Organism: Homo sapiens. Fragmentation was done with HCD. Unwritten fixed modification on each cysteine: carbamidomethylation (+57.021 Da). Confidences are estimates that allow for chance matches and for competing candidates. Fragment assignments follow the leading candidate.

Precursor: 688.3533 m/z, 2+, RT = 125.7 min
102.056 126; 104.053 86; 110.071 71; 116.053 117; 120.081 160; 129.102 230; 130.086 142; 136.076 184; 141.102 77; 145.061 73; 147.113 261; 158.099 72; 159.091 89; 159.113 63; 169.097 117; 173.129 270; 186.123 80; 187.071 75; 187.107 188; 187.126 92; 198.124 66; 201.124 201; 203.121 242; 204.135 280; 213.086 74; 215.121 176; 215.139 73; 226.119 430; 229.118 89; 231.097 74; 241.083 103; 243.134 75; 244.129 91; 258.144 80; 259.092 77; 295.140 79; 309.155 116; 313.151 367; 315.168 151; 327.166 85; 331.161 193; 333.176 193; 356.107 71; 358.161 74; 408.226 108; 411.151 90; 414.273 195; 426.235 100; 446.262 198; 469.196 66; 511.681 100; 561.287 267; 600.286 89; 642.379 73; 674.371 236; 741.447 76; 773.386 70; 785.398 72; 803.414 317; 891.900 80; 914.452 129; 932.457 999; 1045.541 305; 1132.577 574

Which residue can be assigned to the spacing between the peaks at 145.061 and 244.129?
A residue mass of 99.068, that of valine (V), matches the observed gap of 99.068.

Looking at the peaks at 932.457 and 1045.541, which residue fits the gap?
The gap equals 113.084 and corresponds to leucine or isoleucine (L/I), which has a residue mass of 113.084.

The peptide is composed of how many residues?
It contains 13 residues.

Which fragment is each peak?
imm(E) at 102.056; y1-H2O+ at 129.102; y1-NH3+ at 130.086; b2+ at 145.061; y1+ at 147.113; int(SI-CO) at 173.129; y2-H2O+ at 186.123; int(EG) at 187.071; y2-NH3+ at 187.107; int(SI) at 201.124; y2+ at 204.135; int(IE-CO) at 215.139; b3-H2O+ at 226.119; int(ID) at 229.118; int(EE-CO) at 231.097; int(EE-H2O) at 241.083; int(IE) at 243.134; b3+ at 244.129; int(EE) at 259.092; b4-H2O+ at 313.151; y3-H2O+ at 315.168; b4+ at 331.161; y3+ at 333.176; int(EID) at 358.161; b5-H2O+ at 426.235; y4+ at 446.262; y5+ at 561.287; y6+ at 674.371; y7-H2O+ at 785.398; y7+ at 803.414; y8-H2O+ at 914.452; y8+ at 932.457; y9+ at 1045.541; y10+ at 1132.577

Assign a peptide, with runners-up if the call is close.
#1 GSVSIEEIDLEGK	almost certain, 99%

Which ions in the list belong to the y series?
y1, y2, y3, y4, y5, y6, y7, y8, y9 and y10.

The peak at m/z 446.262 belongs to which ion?
What appears at m/z 446.262 is y4+, namely the last 4 residues (LEGK), charge 1+.

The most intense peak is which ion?
m/z 932.457 represents y8+, namely the last 8 residues (EEIDLEGK), charge 1+.

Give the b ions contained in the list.
b2, b3 and b4.